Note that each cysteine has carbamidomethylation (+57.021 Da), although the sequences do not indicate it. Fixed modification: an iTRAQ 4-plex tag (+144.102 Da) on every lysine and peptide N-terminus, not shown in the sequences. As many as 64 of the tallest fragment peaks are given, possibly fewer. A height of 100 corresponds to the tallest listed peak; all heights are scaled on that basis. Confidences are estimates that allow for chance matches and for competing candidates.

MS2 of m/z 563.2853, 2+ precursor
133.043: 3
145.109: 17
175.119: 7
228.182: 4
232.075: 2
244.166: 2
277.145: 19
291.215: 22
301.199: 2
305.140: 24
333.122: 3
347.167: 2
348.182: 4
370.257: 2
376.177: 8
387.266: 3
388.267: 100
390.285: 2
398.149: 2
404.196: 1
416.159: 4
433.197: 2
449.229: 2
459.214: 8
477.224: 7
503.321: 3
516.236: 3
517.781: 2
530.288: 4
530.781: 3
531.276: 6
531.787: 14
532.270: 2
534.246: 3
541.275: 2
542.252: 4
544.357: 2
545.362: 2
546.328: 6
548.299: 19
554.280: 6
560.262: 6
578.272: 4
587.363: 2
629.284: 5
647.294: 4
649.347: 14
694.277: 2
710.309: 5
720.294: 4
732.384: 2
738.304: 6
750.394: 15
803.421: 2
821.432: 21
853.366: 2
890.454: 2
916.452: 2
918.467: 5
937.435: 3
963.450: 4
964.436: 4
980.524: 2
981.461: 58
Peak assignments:
291.22 y1 +K
388.27 y2 +P
548.30 y3 +C
649.35 y4 +T
750.39 y5 +T
821.43 y6 +A
305.14 b1 +C
376.18 b2 +A
477.22 b3 +T
578.27 b4 +T
738.30 b5 +C
370.26 y2-H2O
530.29 y3-H2O
531.28 y3-NH3
732.38 y5-H2O
803.42 y6-H2O
459.21 b3-H2O
560.26 b4-H2O
720.29 b5-H2O
277.15 a1
348.18 a2
449.23 a3
710.31 a5
554.28 precursor-H2O^2+
133.04 Imm-C(cam)
145.11 cleaved tag
Best candidate: CATTCPK
Reliability: confident
Also possible: none found
Monoisotopic mass: 1124.5562 Da
Precursor mass error: -0.1 ppm
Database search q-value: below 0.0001
Protein: UPAR/Ly6 domain-containing protein (Gm34531, A0ABA7IXG5)
Taxon: Mus musculus
Measured neutral mass: 1124.556 Da

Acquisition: This sample is of Mus musculus origin. The sample: material: sperm; itraq mix: Cmtm4 knockout and wild type. The proteins had been digested by trypsin. Instrument = Q Exactive.